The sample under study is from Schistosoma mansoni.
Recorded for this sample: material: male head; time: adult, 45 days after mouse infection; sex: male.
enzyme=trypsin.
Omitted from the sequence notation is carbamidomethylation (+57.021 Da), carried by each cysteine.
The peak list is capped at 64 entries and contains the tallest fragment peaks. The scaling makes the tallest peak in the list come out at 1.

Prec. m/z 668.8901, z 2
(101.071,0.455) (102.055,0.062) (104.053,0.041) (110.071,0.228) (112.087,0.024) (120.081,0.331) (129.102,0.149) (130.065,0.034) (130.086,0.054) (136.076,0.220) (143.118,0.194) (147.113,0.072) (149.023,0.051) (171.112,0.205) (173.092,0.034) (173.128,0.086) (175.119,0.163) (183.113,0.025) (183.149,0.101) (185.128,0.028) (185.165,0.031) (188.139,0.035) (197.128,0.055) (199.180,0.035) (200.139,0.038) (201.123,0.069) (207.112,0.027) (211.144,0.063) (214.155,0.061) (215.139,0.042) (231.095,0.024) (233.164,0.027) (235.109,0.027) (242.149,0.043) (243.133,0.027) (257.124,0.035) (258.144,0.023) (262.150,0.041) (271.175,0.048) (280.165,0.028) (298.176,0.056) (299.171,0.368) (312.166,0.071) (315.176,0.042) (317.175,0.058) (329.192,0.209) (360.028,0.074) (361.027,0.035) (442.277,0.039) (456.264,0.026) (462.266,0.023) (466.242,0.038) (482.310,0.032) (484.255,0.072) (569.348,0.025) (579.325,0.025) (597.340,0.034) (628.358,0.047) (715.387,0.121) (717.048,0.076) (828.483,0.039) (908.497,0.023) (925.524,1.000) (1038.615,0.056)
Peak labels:
  175.12 y1
  329.19 y3
  442.28 y4
  628.36 y5
  715.39 y6
  925.52 y8
  1038.62 y9
  171.11 b2
  299.17 b3
  312.17 y3-NH3
  908.50 y8-NH3
  143.12 a2
  271.18 a3
  173.13 int LS-CO
  183.11 int LS-H2O
  183.15 int IP-CO
  201.12 int LS
  211.14 int IP
  214.16 int LQ-CO
  242.15 int LQ
  280.17 int PLS-H2O
  298.18 int PLS
  484.26 int PLSW
  597.34 int PLSWI
  101.07 imm(Q)
  112.09 imm(R-NH3)
Interpretation: GLQIPLSWIPGR (confidence 0.99)
Chemical formula: C63H101N17O15
Matched intensity: 62%
Bond coverage: 8 of 11
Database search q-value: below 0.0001
Residues whose order the peaks leave open: G1-L2, P5-L6, P10-G11